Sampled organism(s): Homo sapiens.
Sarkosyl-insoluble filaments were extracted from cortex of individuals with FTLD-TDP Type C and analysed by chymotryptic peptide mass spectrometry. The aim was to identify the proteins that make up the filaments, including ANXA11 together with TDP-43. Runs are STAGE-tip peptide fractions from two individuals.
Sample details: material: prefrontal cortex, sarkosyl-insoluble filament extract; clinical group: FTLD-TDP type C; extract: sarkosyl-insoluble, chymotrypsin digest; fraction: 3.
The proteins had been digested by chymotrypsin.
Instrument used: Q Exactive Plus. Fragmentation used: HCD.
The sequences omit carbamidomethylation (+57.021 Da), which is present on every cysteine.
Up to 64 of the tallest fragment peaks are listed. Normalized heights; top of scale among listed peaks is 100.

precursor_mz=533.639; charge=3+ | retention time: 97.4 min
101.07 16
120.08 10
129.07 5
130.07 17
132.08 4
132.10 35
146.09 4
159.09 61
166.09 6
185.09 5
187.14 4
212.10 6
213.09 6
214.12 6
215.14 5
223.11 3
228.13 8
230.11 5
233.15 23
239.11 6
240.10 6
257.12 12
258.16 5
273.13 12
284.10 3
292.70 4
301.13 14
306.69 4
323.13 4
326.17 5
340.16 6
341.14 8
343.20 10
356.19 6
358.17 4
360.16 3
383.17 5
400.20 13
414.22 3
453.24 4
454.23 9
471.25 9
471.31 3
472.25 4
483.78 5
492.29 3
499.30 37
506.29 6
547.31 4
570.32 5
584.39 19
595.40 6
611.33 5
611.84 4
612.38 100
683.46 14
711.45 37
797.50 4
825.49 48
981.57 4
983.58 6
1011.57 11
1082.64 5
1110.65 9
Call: ARVTALVNWVQQTL
Chance of being right: 99%
PTMs: none
Calculated monoisotopic mass: 1597.8940 Da
Observed mass: 1597.895 Da
Order not shown by the fragments: A1-A5
Marked peaks: immonium Q at 101.07; y1 at 132.10; immonium W at 159.09; internal QT-H2O at 212.10; internal VN at 214.12; y2-H2O at 215.14; internal VQ at 228.13; internal QT at 230.11; y2 at 233.15; internal QQ at 257.12; internal NW-CO at 273.13; internal NW at 301.13; b6++ at 306.69; internal QQT-H2O at 340.16; y3-H2O at 343.20; internal VQQ at 356.19; internal QQT at 358.17; internal VNW at 400.20; internal WVQ at 414.22; a5 at 471.31; y4-NH3 at 472.25; b5 at 499.30; b9++ at 506.29; b10-NH3++ at 547.31; y5-H2O at 570.32; a6 at 584.39; b6 at 612.38; a7 at 683.46; b7 at 711.45; a8 at 797.50; b8 at 825.49; a9 at 983.58; b9 at 1011.57; a10 at 1082.64; b10 at 1110.65